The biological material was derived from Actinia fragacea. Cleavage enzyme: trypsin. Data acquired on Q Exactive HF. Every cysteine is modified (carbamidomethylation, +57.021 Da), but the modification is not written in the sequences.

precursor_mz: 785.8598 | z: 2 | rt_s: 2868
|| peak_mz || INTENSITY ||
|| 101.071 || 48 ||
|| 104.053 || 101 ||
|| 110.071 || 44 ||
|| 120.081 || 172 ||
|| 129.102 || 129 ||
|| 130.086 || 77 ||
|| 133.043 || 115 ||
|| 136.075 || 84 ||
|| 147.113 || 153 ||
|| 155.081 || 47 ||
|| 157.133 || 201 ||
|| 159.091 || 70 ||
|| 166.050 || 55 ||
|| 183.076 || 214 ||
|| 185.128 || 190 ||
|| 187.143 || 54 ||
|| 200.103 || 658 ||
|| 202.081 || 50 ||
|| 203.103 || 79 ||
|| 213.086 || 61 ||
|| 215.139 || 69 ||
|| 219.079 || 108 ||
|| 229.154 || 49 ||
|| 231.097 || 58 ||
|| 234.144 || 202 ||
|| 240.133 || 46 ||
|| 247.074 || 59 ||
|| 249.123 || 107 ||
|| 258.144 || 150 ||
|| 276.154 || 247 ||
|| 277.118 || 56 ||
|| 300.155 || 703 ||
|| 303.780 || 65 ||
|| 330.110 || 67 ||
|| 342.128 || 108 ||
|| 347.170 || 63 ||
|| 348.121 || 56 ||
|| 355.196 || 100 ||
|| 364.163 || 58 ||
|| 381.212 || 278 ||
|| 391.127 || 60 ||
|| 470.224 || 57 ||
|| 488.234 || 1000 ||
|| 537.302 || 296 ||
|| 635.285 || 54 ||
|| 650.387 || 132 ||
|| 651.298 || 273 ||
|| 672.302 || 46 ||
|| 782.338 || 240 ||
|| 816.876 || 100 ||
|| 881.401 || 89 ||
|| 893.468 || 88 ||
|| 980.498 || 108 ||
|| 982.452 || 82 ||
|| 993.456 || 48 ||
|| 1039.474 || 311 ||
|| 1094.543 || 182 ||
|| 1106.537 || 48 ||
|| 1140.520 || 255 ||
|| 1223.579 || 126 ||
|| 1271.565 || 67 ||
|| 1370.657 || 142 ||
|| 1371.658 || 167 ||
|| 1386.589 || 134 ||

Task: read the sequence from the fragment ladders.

Neutral precursor mass: 1569.705 Da, from m/z 785.8598 at charge 2+.

y ions: C-terminus first, starting mass water plus a proton (19.018):
y1 147.113: +128.095 = K
y2 276.154: +129.041 = E
y4 488.234: +212.080 = a gap that may be D + P (this step gives no order)
y5 651.298: +163.064 = Y
y6 782.338: +131.040 = M
y7 881.401: +99.063 = V
y8 982.452: +101.051 = T
y9 1039.474: +57.022 = G
y10 1140.520: +101.046 = T
y11 1271.565: +131.045 = M
y12 1386.589: +115.024 = D
End of the y ladder to MH+: 184.12 = a gap that may be A + L/I (this step gives no order)

The b ladder begins at 1.007 (a proton) and is read from the N-terminus:
b2 185.128: +184.121 = a gap that may be A + L/I (this step gives no order)
b3 300.155: +115.027 = D

The steps fix (184.121 Da)DMTGTVMY(212.080 Da)EK, where a mass stands for residues that they leave open.

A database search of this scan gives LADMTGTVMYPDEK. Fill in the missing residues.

184.121 Da is LA, whose residues add up to 184.121.
212.080 Da is PD, whose residues add up to 212.080.
Calculated mass 1569.705 Da; observed 1569.705 Da.

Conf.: 99%
Explained peaks:
mz,ion
104.053,immonium M
129.102,y1-H2O+
130.086,y1-NH3+
136.075,immonium Y
147.113,y1+
157.133,a2+
185.128,b2+
213.086,internal PD
219.079,internal DM-CO
247.074,internal DM
258.144,y2-H2O+
276.154,y2+
300.155,b3+
330.110,internal DMT-H2O
342.128,internal PDE
348.121,internal DMT
470.224,y4-H2O+
488.234,y4+
651.298,y5+
672.302,b7-H2O+
782.338,y6+
881.401,y7+
982.452,y8+
1039.474,y9+
1140.520,y10+
1271.565,y11+
1386.589,y12+
Likely also present: AQFENSNEIGVFSK/2 at m/z 785.38, with b2+ 200.103, y2+ 234.144, b3+ 347.170, y3+ 381.212, y5+ 537.302, y6+ 650.387, y8+ 893.468, y9+ 980.498, y10+ 1094.543, y11+ 1223.579, y12+ 1370.657